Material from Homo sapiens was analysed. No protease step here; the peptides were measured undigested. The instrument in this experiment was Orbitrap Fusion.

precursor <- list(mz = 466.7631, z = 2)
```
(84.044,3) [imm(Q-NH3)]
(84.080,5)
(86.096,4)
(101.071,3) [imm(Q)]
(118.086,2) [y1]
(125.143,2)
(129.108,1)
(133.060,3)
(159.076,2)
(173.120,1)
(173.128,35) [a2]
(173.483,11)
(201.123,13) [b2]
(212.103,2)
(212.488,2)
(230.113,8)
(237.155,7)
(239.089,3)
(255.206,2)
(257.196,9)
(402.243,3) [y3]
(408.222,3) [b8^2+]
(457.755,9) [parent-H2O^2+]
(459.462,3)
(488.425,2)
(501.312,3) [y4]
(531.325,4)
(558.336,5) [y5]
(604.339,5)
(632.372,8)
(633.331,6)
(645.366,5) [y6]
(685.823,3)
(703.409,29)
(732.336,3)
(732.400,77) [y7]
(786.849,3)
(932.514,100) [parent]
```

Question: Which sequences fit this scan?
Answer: TVSSGVQRV
Match confidence: very strong, 99%

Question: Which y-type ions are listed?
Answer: y1, y3, y4, y5, y6 and y7.

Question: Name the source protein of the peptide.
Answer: CLIP-associating protein 2 (CLASP2, O75122), residues 475 to 483.